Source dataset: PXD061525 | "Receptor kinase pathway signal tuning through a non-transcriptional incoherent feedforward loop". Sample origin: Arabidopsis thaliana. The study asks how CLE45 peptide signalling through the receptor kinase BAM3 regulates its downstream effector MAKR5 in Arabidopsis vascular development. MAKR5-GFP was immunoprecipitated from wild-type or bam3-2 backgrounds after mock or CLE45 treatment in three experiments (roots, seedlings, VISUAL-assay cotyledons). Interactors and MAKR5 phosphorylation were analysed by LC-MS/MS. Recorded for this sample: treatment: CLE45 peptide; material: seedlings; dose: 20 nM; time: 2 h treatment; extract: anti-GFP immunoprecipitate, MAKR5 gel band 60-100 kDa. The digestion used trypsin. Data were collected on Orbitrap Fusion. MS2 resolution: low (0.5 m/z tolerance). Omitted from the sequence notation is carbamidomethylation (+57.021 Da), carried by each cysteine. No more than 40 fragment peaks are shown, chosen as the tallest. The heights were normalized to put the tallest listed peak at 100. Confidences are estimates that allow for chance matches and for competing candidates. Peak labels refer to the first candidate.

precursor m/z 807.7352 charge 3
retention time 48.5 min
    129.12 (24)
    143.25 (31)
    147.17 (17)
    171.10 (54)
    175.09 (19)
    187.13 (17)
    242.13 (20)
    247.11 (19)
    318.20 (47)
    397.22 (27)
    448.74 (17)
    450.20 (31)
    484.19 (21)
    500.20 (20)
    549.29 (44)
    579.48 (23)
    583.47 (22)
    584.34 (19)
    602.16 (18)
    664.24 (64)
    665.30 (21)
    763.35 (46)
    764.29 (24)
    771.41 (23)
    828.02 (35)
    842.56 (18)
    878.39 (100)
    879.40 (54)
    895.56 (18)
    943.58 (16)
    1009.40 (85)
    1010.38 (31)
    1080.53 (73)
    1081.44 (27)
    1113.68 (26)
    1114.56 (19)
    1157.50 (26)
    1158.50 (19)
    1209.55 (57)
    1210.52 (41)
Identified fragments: 129.12 = y1-H2O; 143.25 = a2; 147.17 = y1; 171.10 = b2; 318.20 = b3; 397.22 = b4-H2O; 450.20 = y4; 484.19 = b5-H2O; 549.29 = y5; 664.24 = y6; 665.30 = y6 isotope; 763.35 = y7; 764.29 = y7 isotope; 771.41 = b8; 842.56 = b9; 878.39 = y8; 1009.40 = y9; 1010.38 = y9 isotope; 1080.53 = y10; 1081.44 = y10 isotope; 1113.68 = b12; 1114.56 = b12 isotope; 1209.55 = y11; 1210.52 = y11 isotope
ID: AVFPSVIGAVDGVEAMDVDVDSTK (confidence 0.99)
PTMs: none
Chemical formula: C105H169N25O38S
Calculated monoisotopic mass: 2420.1781 Da
Mass error: +2.3 ppm
Explained intensity: 72%
Cleavages seen: 14 of 23
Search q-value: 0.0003